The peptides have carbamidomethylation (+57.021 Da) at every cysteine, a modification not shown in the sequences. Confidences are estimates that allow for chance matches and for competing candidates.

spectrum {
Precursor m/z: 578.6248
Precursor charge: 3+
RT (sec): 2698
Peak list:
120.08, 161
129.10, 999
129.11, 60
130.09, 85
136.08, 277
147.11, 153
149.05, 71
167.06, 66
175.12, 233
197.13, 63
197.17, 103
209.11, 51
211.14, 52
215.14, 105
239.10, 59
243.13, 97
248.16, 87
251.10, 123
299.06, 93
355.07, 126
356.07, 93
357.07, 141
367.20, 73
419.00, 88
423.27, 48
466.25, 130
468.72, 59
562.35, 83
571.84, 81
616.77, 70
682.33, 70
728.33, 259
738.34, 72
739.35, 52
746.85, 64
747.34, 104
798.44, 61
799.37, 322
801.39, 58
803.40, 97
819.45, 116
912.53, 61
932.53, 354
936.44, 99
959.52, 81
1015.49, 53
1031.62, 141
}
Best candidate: KLELEANHAFDQYR (very high)
Chemical formula: C77H116N22O24
Error: -0.4 ppm
Matched intensity: 34%
Bond coverage: 8 of 13
Measured neutral mass: 1732.853 Da
Explained peaks: 120.08 F immonium, 129.11 R immonium, 136.08 Y immonium, 175.12 y1, 466.25 y3, 468.72 y7^2, 616.77 y10-H2O^2, 682.33 y11^2, 728.33 y5, 738.34 y12-NH3^2, 746.85 y12^2, 798.44 b7, 799.37 y6, 803.40 y13^2, 936.44 y7

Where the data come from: Protein digestion was performed with trypsin. Source instrument: Q Exactive HF.